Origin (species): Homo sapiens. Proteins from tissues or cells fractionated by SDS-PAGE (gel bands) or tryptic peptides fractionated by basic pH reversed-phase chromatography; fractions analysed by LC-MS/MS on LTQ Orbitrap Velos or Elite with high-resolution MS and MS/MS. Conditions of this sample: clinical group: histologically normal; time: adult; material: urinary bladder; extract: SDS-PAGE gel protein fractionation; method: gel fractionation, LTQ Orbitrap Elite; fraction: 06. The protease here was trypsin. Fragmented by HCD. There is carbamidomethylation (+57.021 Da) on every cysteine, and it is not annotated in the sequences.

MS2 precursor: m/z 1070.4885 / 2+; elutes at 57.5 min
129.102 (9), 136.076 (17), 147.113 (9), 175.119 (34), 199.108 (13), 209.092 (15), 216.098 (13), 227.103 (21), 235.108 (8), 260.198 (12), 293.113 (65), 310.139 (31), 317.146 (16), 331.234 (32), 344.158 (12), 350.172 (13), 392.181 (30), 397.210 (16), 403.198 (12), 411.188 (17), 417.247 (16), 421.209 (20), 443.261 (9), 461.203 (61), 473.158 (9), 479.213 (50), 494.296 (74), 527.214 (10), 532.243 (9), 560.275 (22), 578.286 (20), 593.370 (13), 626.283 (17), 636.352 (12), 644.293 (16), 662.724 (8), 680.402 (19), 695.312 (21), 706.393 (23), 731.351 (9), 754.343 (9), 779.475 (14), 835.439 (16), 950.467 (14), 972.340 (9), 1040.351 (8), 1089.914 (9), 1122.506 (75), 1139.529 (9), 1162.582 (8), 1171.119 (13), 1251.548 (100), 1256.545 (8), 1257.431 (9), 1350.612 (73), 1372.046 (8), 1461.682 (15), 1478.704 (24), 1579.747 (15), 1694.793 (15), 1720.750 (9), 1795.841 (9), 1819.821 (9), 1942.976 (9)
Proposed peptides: {"(+42.01)-TTTTNTQVEGDDEAAFLER": "99%"}
Mods: acetylation on the N-terminus; Chemical formula: C88H138N24O38; Monoisotopic mass: 2138.9604 Da; Precursor mass error: +1.0 ppm; Protein match: Caldesmon (CALD1, Q05682)
Peak assignments:
- 1251.548: y11
- 1122.506: y10
- 1350.612: y12
- 175.119: y1
- 1478.704: y13
- 706.393: y6
- 227.103: b2-H2O
- 626.283: y11(2+)
- 317.146: int(TTN)
- 644.293: b6-H2O
- 417.247: y3
- 835.439: y7
- 1461.682: y13-NH3
- 1579.747: y14
- 950.467: y8
- 344.158: int(NTQ)
- 1819.821: b17-NH3